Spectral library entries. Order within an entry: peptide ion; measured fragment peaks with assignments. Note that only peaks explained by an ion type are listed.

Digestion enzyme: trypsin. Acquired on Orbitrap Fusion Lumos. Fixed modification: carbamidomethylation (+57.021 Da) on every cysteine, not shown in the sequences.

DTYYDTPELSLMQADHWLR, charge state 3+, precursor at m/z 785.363
136.075 100 Imm-Y
175.119 8 y1
189.087 16 a2
199.072 7 b2-H2O
199.107 6 int TP
201.123 2 int LS
217.082 14 b2
227.102 22 int PE
279.098 7 int YD
288.203 5 y2
296.123 2 int DTP-H2O
299.138 16 int YY-CO
314.132 2 int DTP
327.133 3 int YY
340.186 10 int PEL
362.134 24 b3-H2O
380.144 9 b3
427.219 4 int PELS
441.233 2 int TPEL
442.160 4 int YYD
443.176 4 int DTPE
474.281 7 y3
543.206 2 b4
611.340 31 y4
628.811 2 y10 2+
726.366 9 y5
789.395 2 y13-H2O 2+
797.405 13 y6
840.418 2 y14-NH3 2+
908.432 2 y7-NH3
925.463 24 y7
1056.500 45 y8
1169.584 23 y9
1239.592 4 y10-NH3
1256.618 43 y10
1369.699 27 y11
1498.744 9 y12
1578.772 5 y13-NH3
1595.800 60 y13
1696.843 12 y14
1794.852 4 y15-NH3
1811.874 7 y15
1974.937 7 y16
Confidence: secure

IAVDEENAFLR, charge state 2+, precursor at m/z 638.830
120.081 3 Imm-F
143.118 7 int AV-CO
157.133 29 a2
171.113 3 int AV
175.119 10 y1
185.128 49 b2
187.107 3 int VD-CO
215.102 6 int VD
217.082 1 int DE-CO
245.076 4 int DE
271.176 1 y2-NH3
284.196 2 b3
286.139 4 int AVD
288.202 5 y2
333.155 1 int NAF
344.146 2 int VDE
374.118 2 int DEE
399.223 1 b4
415.184 2 int AVDE
418.244 1 y3-NH3
435.270 8 y3
506.307 7 y4
603.325 1 y5-NH3
620.350 19 y5
731.383 2 y6-H2O
749.393 26 y6
860.424 6 y7-H2O
878.435 41 y7
975.460 3 y8-H2O
976.438 4 y8-NH3
993.461 100 y8
1074.522 2 y9-H2O
1075.503 1 y9-NH3
1092.529 66 y9
1145.546 2 y10-H2O
1163.565 35 y10
Confidence: secure

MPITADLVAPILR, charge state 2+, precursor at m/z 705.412
104.053 9 Imm-M
173.091 1 int TA
175.118 10 y1
183.149 21 int PI-CO
201.105 10 a2
211.144 11 int PI
215.139 3 int IT
229.099 10 b2
268.164 2 int VAP
288.118 3 int TAD
294.179 8 int PIT-H2O
312.189 17 int PIT
324.173 6 b3-H2O
342.184 36 b3
383.228 3 int PITA
401.200 2 int ITAD
425.222 4 b4-H2O
443.231 7 b4
481.310 5 y4-NH3
496.260 2 b5-H2O
498.253 7 int PITAD
498.339 17 y4
514.272 2 b5
552.351 1 y5-NH3
569.375 25 y5
611.335 3 int PITADL
629.298 5 b6
668.445 33 y6
742.381 1 b7
781.527 34 y7
896.553 44 y8
967.589 50 y9
1050.632 2 y10-H2O
1068.638 100 y10
1181.722 32 y11
1260.764 5 y12-H2O
1278.777 19 y12
Confidence: secure

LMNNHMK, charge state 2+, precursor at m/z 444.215
104.053 15 Imm-M
110.071 65 Imm-H
129.102 19 y1-H2O
130.086 14 y1-NH3
147.112 13 y1
217.136 84 a2
245.132 12 b2
278.152 26 y2
366.152 34 int NNH
387.673 17 y6 2+
415.213 27 y3
497.195 35 int MNNH
512.228 11 y4-NH3
529.253 14 y4
626.273 43 y5-NH3
643.298 100 y5
757.315 24 y6-NH3
774.340 92 y6
Confidence: secure